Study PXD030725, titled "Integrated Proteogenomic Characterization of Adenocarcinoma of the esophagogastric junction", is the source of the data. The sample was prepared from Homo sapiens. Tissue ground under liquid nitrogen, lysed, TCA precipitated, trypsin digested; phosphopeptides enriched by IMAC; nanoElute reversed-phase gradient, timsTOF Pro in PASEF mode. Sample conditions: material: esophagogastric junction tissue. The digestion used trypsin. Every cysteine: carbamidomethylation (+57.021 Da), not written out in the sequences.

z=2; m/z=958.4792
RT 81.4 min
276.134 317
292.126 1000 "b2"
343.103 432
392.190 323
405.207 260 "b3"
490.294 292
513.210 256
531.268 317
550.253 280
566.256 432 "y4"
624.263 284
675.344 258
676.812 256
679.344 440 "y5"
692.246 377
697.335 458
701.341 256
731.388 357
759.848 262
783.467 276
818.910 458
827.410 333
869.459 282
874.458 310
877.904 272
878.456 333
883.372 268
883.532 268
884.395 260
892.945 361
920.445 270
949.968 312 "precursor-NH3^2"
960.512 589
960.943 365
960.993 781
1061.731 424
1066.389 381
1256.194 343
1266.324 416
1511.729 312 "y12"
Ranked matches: {"YQIINEEFSLLDFER": 0.90}
PTMs: none | Molecular formula: C88H130N20O28 | Precursor mass error: +3.9 ppm | Matched intensity: 19% | Bonds covered: 4 of 14 | Protein's organism: Homo sapiens | Neutral mass: 1914.944 Da